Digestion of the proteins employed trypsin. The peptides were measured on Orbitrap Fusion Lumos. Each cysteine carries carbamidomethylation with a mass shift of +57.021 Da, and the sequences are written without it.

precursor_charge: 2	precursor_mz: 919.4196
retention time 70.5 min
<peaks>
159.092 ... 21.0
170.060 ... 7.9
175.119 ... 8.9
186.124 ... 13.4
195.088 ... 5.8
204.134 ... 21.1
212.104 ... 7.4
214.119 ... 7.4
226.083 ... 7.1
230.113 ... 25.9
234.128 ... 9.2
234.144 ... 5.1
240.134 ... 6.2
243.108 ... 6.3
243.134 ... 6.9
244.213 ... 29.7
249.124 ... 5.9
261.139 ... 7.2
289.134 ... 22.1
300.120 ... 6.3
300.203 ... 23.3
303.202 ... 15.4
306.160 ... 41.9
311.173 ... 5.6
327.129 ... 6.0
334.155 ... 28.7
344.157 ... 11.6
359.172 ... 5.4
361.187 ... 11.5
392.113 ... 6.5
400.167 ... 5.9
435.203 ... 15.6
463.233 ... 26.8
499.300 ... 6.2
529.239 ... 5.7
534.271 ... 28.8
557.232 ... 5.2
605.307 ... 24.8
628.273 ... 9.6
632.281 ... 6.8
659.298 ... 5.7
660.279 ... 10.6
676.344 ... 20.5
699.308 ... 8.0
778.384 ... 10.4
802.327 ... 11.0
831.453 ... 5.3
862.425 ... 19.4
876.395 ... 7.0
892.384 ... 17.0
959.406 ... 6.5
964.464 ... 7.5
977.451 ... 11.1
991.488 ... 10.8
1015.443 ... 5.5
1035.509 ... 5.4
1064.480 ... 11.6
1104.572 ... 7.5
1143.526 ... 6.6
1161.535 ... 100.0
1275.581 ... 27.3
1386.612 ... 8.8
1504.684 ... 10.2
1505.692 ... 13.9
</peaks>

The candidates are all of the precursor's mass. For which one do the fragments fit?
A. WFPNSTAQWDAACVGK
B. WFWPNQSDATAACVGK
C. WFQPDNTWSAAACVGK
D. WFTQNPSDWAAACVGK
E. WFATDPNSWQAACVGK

Selected: D, WFTQNPSDWAAACVGK. The counts of b and y ions that match are 8 for A, 7 for B, 8 for C, 14 for D and 7 for E.

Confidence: near certain, 99%
Peak assignments: {"imm(W)": 159.092, "y2-H2O": 186.124, "y2": 204.134, "int. NP": 212.104, "int. AAA": 214.119, "int. TQ": 230.113, "int. QN": 243.108, "int. FT": 249.124, "int. PSD": 300.120, "y3": 303.202, "a2": 306.160, "b2": 334.155, "int. TQN": 344.157, "b3": 435.203, "y4": 463.233, "y5": 534.271, "int. PSDWA": 557.232, "y6": 605.307, "int. PSDWAA": 628.273, "b5-H2O": 659.298, "b5-NH3": 660.279, "y7": 676.344, "y8": 862.425, "y9": 977.451, "y10": 1064.480, "y11-H2O": 1143.526, "y11": 1161.535, "y12": 1275.581, "y13-NH3": 1386.612, "y14": 1504.684, "y14 iso1": 1505.692}